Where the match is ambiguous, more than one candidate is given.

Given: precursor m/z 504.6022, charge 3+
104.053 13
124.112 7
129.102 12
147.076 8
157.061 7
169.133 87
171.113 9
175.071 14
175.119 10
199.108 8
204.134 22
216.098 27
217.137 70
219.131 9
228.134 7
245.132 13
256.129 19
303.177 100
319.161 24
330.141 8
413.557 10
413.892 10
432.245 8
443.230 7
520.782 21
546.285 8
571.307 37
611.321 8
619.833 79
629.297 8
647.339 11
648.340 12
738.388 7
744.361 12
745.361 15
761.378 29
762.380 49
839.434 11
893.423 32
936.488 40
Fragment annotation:
147.08 → a2+
157.06 → b2-H2O+
175.07 → b2+
175.12 → y1+
256.13 → b3-H2O+
303.18 → y2+
413.56 → y11+++
413.89 → y11+++ 13C
520.78 → y9++
571.31 → y10++
611.32 → y11-NH3++
619.83 → y11++
629.30 → y5+
Candidate: SSVPTGVVRPNDQR
Est. probability: 99%
Runners-up: n/a
Elemental formula: C62H106N22O22
Calculated mass: 1510.7852 Da
Precursor error: -0.3 ppm
Matched intensity: 37%
Bonds covered: 7 of 13
Protein match: Epidermal growth factor receptor pathway substrate clone 15, isoform A (Eps-15, Q9W111)
Protein positions: 1146-1159
Species: Drosophila melanogaster
Cleavage: one end was not made by the enzyme
Order not shown by the fragments: G6-R9, P10-D12

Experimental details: Taxon: Drosophila melanogaster. The enzyme used for digestion was trypsin. The fragmentation method was HCD, and the measurements were made on Q Exactive.